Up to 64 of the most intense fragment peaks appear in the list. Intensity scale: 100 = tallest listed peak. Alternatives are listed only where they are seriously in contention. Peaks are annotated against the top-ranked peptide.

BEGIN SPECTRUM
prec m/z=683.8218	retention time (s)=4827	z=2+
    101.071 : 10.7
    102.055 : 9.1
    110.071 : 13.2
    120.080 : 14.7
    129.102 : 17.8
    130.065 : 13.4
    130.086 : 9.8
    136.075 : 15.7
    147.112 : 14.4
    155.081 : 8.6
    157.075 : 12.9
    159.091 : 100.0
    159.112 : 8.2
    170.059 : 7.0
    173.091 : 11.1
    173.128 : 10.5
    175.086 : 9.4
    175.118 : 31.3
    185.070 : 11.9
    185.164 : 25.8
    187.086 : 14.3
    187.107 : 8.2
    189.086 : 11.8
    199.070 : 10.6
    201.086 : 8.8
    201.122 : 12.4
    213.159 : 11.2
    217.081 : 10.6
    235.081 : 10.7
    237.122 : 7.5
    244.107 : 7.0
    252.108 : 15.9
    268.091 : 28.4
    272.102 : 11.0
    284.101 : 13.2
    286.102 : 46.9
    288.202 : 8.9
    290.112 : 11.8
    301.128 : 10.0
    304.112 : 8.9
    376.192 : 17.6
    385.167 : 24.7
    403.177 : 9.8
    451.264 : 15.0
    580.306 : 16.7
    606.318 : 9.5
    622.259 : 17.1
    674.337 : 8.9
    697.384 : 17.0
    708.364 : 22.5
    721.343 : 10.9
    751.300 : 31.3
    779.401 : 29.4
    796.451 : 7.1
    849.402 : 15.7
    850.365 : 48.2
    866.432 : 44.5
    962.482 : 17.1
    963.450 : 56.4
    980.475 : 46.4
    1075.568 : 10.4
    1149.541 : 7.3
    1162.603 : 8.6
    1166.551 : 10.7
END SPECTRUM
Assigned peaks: [(159.09, "W immonium"), (963.45, "y8-NH3"), (980.48, "y8"), (866.43, "y7"), (175.12, "y1"), (779.40, "y6"), (708.36, "y5"), (580.31, "y4"), (849.40, "y7-NH3"), (136.08, "Y immonium"), (451.26, "y3"), (173.09, "a2"), (101.07, "Q immonium"), (1166.55, "y9"), (301.13, "int(WN)"), (102.06, "a1"), (288.20, "y2"), (201.09, "b2")]
Proposed sequence: EAWNSAQEYLR [very high, 99%]
Mods: none
Molecular formula: C60H87N17O20
Intensity explained: 41%
Backbone bonds with an ion: 9 of 10
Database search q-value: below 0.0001
Protein match: Villin like (VILL, A0A671X078)
Taxon: Sparus aurata
Stretches of unproven order: E1-A2

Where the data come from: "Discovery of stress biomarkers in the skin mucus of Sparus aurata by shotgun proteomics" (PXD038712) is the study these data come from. organism=Sparus aurata. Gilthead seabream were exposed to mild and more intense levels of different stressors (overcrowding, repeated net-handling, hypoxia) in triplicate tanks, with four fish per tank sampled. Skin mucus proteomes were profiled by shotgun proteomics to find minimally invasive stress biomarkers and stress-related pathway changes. Experimental condition: material: skin mucus; treatment: hypoxia. The protease here was trypsin. Measured on Q Exactive.